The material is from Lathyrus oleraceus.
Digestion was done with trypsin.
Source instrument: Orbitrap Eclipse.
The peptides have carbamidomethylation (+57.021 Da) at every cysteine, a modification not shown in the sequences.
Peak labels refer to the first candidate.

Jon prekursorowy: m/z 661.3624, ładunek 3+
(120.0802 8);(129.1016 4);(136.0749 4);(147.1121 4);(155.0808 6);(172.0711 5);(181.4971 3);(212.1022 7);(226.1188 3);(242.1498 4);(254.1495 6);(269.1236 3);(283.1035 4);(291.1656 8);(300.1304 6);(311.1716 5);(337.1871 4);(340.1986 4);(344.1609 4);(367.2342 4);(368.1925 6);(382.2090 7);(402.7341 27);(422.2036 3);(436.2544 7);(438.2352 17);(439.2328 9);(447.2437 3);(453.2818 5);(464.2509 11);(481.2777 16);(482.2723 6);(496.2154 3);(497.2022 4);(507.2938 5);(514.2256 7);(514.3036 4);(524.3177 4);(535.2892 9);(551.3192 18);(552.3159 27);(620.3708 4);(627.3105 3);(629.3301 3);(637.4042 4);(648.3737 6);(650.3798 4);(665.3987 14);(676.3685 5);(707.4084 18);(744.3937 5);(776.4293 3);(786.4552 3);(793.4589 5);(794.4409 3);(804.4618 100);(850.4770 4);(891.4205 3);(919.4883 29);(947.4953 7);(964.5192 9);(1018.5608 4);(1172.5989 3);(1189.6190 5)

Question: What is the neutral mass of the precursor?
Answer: The m/z less the proton mass (1.00728), all multiplied by 3, is 1981.065 Da.

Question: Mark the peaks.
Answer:
147.1121  y1
291.1656  y3
438.2352  y4
551.3192  y5
707.4084  y7
804.4618  y8
402.7341  y8 2+
919.4883  y9
1018.5608  y10
1189.6190  y12
382.2090  b4
481.2777  b5
552.3159  b6
665.3987  b7
793.4589  b8
850.4770  b9
964.5192  b10
129.1016  y1-H2O
786.4552  y8-H2O
1172.5989  y12-NH3
464.2509  b5-NH3
535.2892  b6-NH3
648.3737  b7-NH3
776.4293  b8-NH3
947.4953  b10-NH3
453.2818  a5
524.3177  a6
637.4042  a7
155.0808  int(GP)
172.0711  int(GN)
212.1022  int(PN)
242.1498  int(IQ)
254.1495  int(PGV)
269.1236  int(GPN)
300.1304  int(QGN)
311.1716  int(PNV)
367.2342  int(PGVL)
368.1925  int(GPNV)
514.3036  int(PGVLF)
120.0802  imm F

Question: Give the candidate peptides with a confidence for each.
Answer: {"LGPNVAIQGNVDPGVLFGSK": "confident, 99%"}